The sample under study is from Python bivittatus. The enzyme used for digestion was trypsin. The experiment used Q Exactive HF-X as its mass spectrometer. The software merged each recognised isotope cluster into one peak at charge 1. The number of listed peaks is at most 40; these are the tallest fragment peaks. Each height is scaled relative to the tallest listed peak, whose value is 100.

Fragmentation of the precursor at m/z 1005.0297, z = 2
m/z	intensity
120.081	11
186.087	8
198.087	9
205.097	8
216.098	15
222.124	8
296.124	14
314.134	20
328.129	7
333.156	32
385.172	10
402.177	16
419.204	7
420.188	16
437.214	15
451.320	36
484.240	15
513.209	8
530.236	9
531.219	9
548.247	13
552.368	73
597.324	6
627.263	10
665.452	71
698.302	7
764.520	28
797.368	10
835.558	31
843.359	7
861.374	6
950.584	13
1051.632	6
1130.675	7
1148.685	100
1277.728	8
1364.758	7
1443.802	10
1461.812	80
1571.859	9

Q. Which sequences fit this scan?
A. FGQSQPSEPTDAVITK[TMTpro] (almost certain)

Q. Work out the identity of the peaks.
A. 120.081 Imm-F | 186.087 GQ internal | 198.087 QS-H2O internal | 205.097 b2 | 216.098 QS internal | 296.124 PSE-H2O internal | 314.134 PSE internal | 333.156 b3 | 385.172 PTDA internal | 402.177 b4-H2O | 420.188 b4 | 451.320 y1 | 484.240 PTDAV internal | 530.236 b5-H2O | 531.219 b5-NH3 | 548.247 b5 | 552.368 y2 | 597.324 PTDAVI internal | 627.263 PSEPTD internal | 665.452 y3 | 764.520 y4 | 835.558 y5 | 843.359 b8-H2O | 861.374 b8 | 950.584 y6 | 1051.632 y7 | 1130.675 y8-H2O | 1148.685 y8 | 1277.728 y9 | 1364.758 y10 | 1443.802 y11-H2O | 1461.812 y11 | 1571.859 y12-H2O

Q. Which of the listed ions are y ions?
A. y1, y2, y3, y4, y5, y6, y7, y8, y9, y10 and y11.

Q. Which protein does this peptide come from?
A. Titin (TTN, A0A9F5I8Y1), residues 30494 to 30509.

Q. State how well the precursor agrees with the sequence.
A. m/z calculated: 1005.0292. Resulting error: +0.5 ppm.